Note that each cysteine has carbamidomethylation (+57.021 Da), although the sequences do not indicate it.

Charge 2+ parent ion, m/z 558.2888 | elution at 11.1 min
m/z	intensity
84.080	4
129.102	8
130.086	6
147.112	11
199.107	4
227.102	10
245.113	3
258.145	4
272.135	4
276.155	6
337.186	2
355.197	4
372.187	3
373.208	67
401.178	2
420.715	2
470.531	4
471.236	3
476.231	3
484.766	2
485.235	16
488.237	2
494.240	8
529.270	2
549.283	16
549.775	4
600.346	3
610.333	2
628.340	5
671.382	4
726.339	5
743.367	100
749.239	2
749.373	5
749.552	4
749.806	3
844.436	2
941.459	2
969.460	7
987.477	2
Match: RDEKVDPEK
Conf.: 99%
Calculated mass: 1114.5619 Da | Error: +1.1 ppm | Bonds covered: 7 of 8
Assigned peaks:
147.112	y1
276.155	y2
373.208	y3
488.237	y4
844.436	y7
272.135	b2
401.178	b3
529.270	b4
628.340	b5
743.367	b6
372.187	b6++
420.715	b7++
969.460	b8
485.235	b8++
129.102	y1-H2O
130.086	y1-NH3
258.145	y2-H2O
355.197	y3-H2O
941.459	y8-H2O
471.236	y8-H2O++
610.333	b5-H2O
726.339	b6-NH3
476.231	b8-H2O++
600.346	a5
549.283	prec-H2O++
549.775	prec-NH3++
199.107	internal PE-CO
227.102	internal PE
84.080	imm K-NH3

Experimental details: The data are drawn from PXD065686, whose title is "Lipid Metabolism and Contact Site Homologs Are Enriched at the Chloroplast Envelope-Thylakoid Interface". Sampled organism(s): Lathyrus oleraceus. Sample conditions: material: chloroplast membrane fraction; extract: sucrose gradient membrane fraction, in-gel tryptic digest. Protease: trypsin. Instrument: Orbitrap Eclipse.